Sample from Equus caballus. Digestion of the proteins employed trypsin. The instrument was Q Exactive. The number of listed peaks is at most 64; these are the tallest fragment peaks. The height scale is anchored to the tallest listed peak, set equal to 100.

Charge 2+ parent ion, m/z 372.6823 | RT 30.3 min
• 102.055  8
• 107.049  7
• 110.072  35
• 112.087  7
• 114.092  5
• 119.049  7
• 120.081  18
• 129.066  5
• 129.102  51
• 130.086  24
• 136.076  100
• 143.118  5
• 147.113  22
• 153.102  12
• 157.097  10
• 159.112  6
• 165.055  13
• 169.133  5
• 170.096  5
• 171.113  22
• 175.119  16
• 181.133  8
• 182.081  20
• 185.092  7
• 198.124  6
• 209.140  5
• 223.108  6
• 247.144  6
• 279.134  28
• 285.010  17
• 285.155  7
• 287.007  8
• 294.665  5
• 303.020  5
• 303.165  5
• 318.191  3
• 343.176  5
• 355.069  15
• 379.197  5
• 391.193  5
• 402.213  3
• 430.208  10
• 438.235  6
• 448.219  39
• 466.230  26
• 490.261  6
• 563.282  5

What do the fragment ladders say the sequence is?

Precursor at m/z 372.6823 and 2+, hence neutral mass 743.350 Da.

From the N-terminus, the b series, with one proton (1.007) as its origin:
b2 185.092: +184.085 = a gap that fits P + S (order open)
b4 379.197: +194.105 = perhaps P + P
b5 466.230: +87.033 = S
b6 563.282: +97.052 = P
The whole peptide (MH+ - H2O) lies 163.06 above the last b ion, matching Y

Together the steps give <gap 184.085><gap 194.105>SPY, with each open stretch written as its mass.

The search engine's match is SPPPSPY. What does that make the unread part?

184.085 = SP (calculated 184.085)
194.105 = PP (calculated 194.106)
Its calculated mass is 743.349 Da, and the precursor gives 743.350.

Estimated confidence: 85%
Interpreted peaks: y1 at 182.081, y2 at 279.134, b2 at 185.092, b4 at 379.197, b5 at 466.230, b6 at 563.282, b5-H2O at 448.219, a2 at 157.097, a5 at 438.235, imm. Y at 136.076